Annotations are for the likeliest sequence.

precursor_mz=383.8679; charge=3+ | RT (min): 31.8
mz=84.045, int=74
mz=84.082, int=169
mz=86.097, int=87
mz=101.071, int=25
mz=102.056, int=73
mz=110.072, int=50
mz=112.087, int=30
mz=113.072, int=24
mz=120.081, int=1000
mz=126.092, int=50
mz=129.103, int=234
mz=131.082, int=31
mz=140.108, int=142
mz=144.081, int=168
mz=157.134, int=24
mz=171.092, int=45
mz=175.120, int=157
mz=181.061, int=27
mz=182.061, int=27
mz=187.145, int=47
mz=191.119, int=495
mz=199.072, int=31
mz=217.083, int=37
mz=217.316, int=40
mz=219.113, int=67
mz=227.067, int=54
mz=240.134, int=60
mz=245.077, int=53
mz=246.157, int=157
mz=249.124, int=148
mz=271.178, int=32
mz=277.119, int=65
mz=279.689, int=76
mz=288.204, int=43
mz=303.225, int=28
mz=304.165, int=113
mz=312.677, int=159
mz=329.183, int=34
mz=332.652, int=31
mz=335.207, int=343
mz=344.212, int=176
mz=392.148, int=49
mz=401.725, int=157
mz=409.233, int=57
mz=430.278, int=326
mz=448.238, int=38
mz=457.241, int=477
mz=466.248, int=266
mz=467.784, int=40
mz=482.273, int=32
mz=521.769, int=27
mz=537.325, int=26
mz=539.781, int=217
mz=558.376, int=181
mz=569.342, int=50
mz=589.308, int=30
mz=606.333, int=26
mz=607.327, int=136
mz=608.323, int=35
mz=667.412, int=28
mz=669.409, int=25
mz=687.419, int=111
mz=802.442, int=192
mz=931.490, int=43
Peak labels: 175.120 -> y1; 246.157 -> y2; 430.278 -> y3; 558.376 -> y4; 279.689 -> y4(2+); 687.419 -> y5; 344.212 -> y5(2+); 802.442 -> y6; 401.725 -> y6(2+); 931.490 -> y7; 466.248 -> y7(2+); 539.781 -> y8(2+); 219.113 -> b2; 271.178 -> y4-17(2+); 669.409 -> y5-18; 335.207 -> y5-18(2+); 457.241 -> y7-18(2+); 191.119 -> a2; 217.083 -> int. ED-28; 227.067 -> int. ED-18; 245.077 -> int. ED; 249.124 -> int. FE-28; 277.119 -> int. FE; 392.148 -> int. FED; 84.045 -> immonium E-18; 84.082 -> immonium K-17; 102.056 -> immonium E; 112.087 -> immonium R-17; 120.081 -> immonium F
Proposed peptides:
1) AFEDEKK[+56.0262]AR (confidence 0.90)
Elemental formula: C50H80N14O17
Precursor error: -0.6 ppm
Intensity explained: 72%
Backbone bonds with an ion: 8 of 8
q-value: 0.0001
Organism: Homo sapiens
Observed mass: 1148.582 Da
Stretches of unproven order: none

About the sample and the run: Source organism: Homo sapiens. Proteolysis was carried out with trypsin. Recorded with HCD fragmentation (instrument: Q Exactive HF).